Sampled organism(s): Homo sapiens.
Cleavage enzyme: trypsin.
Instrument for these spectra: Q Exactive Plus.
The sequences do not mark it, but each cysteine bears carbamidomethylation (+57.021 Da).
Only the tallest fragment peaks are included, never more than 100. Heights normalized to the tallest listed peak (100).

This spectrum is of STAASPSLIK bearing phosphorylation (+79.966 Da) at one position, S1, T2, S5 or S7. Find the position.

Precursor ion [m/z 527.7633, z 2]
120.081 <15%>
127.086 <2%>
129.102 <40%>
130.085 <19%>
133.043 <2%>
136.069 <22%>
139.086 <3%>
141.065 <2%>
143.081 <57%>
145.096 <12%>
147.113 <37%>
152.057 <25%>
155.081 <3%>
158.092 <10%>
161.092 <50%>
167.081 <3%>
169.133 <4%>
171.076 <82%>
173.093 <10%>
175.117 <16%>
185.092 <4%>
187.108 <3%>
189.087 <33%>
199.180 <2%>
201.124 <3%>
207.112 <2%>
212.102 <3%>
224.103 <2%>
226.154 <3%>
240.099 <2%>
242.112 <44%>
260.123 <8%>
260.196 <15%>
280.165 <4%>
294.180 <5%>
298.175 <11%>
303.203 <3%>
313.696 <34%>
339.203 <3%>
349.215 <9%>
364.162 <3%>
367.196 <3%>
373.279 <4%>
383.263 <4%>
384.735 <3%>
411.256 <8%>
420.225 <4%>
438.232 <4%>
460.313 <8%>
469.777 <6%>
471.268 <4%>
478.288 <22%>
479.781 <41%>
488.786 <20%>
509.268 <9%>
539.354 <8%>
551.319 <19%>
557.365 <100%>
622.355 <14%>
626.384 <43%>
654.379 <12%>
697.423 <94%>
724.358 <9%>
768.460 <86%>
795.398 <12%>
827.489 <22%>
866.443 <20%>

It is S5, and not S7, that fits y4 at 460.313 and y5 at 557.365. Localization to S5 is in line with b2 at 189.087, y7 at 795.398 and y8 at 866.443; localization to T2 is not. The site that agrees with b2 at 189.087, y7 at 795.398 and y8 at 866.443 is S5 and not S1. site: S5 | peptide: STAAS(+79.97)PSLIK.

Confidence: confident, 99%
Peak identities:
- 147.113: y1
- 260.196: y2
- 373.279: y3
- 460.313: y4
- 557.365: y5
- 724.358: y6
- 795.398: y7
- 866.443: y8
- 189.087: b2
- 260.123: b3
- 129.102: y1-H2O
- 130.085: y1-NH3
- 539.354: y5-H2O
- 626.384: y6-H3PO4
- 313.696: y6-H3PO4²⁺
- 697.423: y7-H3PO4
- 349.215: y7-H3PO4²⁺
- 768.460: y8-H3PO4
- 384.735: y8-H3PO4²⁺
- 171.076: b2-H2O
- 242.112: b3-H2O
- 161.092: a2
- 143.081: internal-AA
- 145.096: internal-TA-CO
- 155.081: internal-TA-H2O
- 167.081: internal-PS-H2O
- 173.093: internal-TA
- 185.092: internal-PS
- 201.124: internal-SL
- 280.165: internal-PSL-H2O
- 298.175: internal-PSL
- 411.256: internal-PSLI